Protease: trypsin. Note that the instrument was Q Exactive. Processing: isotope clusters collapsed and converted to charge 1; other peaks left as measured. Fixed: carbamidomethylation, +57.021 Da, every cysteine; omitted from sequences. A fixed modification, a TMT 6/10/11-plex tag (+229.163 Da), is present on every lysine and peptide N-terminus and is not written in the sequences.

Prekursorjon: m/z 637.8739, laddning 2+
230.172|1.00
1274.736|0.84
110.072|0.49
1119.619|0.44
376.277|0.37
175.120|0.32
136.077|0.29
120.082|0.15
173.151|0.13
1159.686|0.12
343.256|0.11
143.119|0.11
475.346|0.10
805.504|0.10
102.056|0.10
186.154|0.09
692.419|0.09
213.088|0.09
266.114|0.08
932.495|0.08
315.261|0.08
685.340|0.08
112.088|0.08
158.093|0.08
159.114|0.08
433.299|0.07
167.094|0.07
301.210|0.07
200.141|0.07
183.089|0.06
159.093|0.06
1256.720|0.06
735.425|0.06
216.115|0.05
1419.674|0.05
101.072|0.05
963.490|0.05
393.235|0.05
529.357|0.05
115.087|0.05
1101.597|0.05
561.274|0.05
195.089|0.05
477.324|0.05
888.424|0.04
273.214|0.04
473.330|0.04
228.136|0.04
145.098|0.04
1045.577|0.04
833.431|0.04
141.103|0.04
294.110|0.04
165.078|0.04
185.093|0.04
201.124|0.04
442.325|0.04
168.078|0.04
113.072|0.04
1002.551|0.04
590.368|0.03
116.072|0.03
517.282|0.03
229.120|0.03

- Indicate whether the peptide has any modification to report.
  No, none.

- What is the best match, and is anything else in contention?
  LVSYLHGTR (near certain, 98%)

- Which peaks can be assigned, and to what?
  110.072 imm(H); 112.088 imm(R-NH3); 136.077 imm(Y); 158.093 y1-NH3+; 175.120 y1+; 230.172 cleaved tag; 315.261 a1+; 343.256 b1+; 442.325 b2+; 529.357 b3+; 692.419 b4+; 805.504 b5+; 833.431 y7+; 932.495 y8+

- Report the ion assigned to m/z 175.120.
  Peak at m/z 175.120, assigned y1+: the last residue (R), charge 1+.

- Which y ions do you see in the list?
  y1, y7 and y8.

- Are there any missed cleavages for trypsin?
  Missed sites: 0.